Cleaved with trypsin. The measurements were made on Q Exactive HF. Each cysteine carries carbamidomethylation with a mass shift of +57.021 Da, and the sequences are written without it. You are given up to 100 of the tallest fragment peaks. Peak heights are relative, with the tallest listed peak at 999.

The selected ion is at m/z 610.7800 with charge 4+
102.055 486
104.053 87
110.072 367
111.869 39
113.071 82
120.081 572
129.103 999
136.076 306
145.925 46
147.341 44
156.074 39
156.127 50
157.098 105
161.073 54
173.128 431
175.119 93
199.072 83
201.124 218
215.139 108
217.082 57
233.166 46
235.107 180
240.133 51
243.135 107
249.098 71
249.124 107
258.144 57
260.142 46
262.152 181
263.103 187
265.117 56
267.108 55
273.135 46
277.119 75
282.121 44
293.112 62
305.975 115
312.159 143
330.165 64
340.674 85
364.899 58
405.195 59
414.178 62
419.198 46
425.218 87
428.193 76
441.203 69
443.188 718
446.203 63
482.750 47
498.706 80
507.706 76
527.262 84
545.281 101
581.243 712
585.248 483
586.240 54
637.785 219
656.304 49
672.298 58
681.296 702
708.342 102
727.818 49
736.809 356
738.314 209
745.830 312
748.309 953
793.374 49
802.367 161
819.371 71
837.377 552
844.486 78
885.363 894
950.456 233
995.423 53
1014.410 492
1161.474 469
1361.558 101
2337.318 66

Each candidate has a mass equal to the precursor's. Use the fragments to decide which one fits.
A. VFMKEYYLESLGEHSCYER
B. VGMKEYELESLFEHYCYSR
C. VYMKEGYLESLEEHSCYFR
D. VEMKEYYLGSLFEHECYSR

Answer: B
A count of matched b and y ions gives 1 for A, 21 for B, 4 for C and 6 for D.

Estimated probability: 99%
Fragment matches: imm. E (102.055) | imm. M (104.053) | imm. H (110.072) | imm. F (120.081) | a2 (129.103) | imm. Y (136.076) | b2 (157.098) | internal SL-CO (173.128) | y1 (175.119) | internal ES-H2O (199.072) | internal SL (201.124) | internal EL-CO (215.139) | internal ES (217.082) | internal KE-H2O (240.133) | internal EL (243.135) | internal EH-H2O (249.098) | internal FE-CO (249.124) | internal KE (258.144) | a3 (260.142) | y2 (262.152) | internal EY-CO (265.117) | internal EH (267.108) | internal FE (277.119) | internal EY (293.112) | internal LES (330.165) | internal FEH (414.178) | b7++ (419.198) | y3 (425.218) | y6++ (443.188) | y7-H2O++ (498.706) | y7++ (507.706) | b5-H2O (527.262) | b5 (545.281) | y8++ (581.243) | y4 (585.248) | y9++ (637.785) | y10-H2O++ (672.298) | y10++ (681.296) | b6 (708.342) | y11-H2O++ (736.809) | y11++ (745.830) | y5 (748.309) | y12-H2O++ (793.374) | y12++ (802.367) | b7-H2O (819.371) | b7 (837.377) | y6 (885.363) | b8 (950.456) | y7 (1014.410) | y8 (1161.474)